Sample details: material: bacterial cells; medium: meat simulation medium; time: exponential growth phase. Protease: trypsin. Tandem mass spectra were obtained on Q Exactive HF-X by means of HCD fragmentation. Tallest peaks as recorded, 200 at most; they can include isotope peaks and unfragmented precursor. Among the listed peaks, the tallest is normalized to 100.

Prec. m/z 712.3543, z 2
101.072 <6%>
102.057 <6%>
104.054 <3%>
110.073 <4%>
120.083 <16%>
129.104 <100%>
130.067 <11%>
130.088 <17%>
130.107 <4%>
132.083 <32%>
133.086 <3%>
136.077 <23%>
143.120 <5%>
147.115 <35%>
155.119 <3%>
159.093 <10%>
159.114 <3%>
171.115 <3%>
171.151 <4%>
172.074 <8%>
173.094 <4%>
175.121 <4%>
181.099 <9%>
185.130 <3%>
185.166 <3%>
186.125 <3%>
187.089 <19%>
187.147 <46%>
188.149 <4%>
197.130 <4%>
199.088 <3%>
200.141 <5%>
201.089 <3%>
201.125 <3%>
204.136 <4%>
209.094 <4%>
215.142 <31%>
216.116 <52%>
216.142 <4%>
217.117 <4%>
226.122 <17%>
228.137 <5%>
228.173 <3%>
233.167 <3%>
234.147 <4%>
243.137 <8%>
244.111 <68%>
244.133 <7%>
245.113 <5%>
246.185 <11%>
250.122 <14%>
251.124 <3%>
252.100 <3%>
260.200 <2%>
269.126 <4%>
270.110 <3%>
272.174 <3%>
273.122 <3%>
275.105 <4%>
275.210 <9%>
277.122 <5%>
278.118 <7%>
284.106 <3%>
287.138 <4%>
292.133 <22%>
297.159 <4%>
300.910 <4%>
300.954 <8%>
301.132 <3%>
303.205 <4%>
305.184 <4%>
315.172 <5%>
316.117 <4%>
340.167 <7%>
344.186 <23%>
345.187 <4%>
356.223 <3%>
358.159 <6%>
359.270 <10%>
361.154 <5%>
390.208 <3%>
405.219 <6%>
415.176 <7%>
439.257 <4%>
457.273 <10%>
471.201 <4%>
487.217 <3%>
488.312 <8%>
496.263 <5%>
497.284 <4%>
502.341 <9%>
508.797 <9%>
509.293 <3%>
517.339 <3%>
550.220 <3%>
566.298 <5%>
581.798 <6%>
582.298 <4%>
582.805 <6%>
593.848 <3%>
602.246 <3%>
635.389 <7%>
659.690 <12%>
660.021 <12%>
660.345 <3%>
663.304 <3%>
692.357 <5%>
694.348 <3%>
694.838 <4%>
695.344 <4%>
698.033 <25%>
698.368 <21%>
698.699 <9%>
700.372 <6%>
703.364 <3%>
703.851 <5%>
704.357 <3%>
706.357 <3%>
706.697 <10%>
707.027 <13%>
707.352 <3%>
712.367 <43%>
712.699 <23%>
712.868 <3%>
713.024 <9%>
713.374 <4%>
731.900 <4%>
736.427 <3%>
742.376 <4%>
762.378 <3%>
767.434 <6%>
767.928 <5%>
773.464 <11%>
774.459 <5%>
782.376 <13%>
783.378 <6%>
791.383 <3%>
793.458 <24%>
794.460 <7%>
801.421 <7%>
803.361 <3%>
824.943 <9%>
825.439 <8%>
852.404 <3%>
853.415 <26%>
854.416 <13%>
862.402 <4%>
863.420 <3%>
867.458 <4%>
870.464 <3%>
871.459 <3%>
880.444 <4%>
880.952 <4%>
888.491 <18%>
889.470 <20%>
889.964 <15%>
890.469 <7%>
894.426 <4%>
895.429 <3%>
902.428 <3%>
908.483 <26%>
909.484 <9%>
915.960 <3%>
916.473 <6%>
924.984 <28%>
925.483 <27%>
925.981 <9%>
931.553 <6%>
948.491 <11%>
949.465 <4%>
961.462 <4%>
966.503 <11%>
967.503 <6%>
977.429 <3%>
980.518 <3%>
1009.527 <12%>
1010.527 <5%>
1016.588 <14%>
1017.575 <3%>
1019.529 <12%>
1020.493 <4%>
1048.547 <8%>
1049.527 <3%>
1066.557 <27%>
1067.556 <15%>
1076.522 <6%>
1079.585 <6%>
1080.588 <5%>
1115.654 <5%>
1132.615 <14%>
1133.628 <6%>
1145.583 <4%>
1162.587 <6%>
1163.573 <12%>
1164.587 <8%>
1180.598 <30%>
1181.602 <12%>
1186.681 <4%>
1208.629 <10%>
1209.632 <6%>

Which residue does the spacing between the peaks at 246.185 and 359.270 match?
Delta = 113.085; match: leucine or isoleucine (L/I) (residue mass 113.084).

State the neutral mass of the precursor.
Computed: 1422.694 Da. Method: (m/z − 1.00728) × 2.

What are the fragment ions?
y1 147.115, y2 246.185, y3 359.270, y4 488.312, y5 635.389, y6 736.427, y7 793.458, y8 908.483, y9 1009.527, y10 1066.557, y11 1180.598, b2 244.111, b3 358.159, b4 415.176, y1-H2O 129.104, y1-NH3 130.088, y2-H2O 228.173, y9-H2O++ 496.263, y10-H2O 1048.547, y10-NH3 1049.527, y11-H2O 1162.587, y11-NH3 1163.573, y11-H2O++ 581.798, a2 216.116, precursor-NH3++ 703.851, int. NGT 273.122, int. FEL 390.208, immonium E 102.057, immonium F 120.083, immonium W 159.093, y1-H2O isotope 130.107, a2 isotope 217.117, b2 isotope 245.113, y11-H2O++ isotope 582.298, y11-H2O++ 2nd isotope 582.805, precursor-NH3++ isotope 704.357, y7 isotope 794.460, y8 isotope 909.484, y9 isotope 1010.527, y10 isotope 1067.556, y11 isotope 1181.602

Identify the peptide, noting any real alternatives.
GWNGTN(deam)GTFELVK - near certain, 99%

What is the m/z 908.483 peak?
The identity of the m/z 908.483 peak is y8: the last 8 residues (NGTFELVK), charge 1+.

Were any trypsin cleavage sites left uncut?
No.